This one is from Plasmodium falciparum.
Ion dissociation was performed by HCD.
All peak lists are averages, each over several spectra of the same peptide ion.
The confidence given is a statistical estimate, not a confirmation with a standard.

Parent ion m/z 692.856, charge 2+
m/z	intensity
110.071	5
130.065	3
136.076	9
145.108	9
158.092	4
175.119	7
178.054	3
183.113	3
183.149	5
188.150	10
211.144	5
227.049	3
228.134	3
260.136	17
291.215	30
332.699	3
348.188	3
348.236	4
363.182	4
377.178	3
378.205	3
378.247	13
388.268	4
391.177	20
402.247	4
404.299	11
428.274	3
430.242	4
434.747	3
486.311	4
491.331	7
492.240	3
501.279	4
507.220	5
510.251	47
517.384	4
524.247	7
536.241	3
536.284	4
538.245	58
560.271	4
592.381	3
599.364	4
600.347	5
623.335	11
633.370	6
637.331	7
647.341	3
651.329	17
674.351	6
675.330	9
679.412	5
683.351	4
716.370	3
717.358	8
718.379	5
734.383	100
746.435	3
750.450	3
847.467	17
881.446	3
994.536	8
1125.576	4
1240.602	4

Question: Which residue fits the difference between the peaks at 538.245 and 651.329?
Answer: The observed gap, 113.084, agrees with the residue mass of leucine or isoleucine (L/I), 113.084.

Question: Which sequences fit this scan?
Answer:
1) [iTRAQ4plex]-DMFIPLFSDR | almost certain, 99%

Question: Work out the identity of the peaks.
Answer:
145.108 cleaved tag
158.092 y1-NH3
175.119 y1
183.149 internal-IP-CO
211.144 internal-IP
260.136 b1
348.188 internal-LFS
363.182 a2
377.178 y3
391.177 b2
507.220 y4-NH3
510.251 a3
524.247 y4
538.245 b3
560.271 internal-PLFSD
623.335 a4
637.331 y5
651.329 b4
716.370 y6-H2O
717.358 y6-NH3
734.383 y6
847.467 y7
994.536 y8
1125.576 y9

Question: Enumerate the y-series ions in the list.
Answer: y1, y3, y4, y5, y6, y7, y8 and y9.

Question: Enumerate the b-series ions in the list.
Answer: b1, b2, b3 and b4.

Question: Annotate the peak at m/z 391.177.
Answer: m/z 391.177 represents b2, namely the first 2 residues (DM), charge 1+.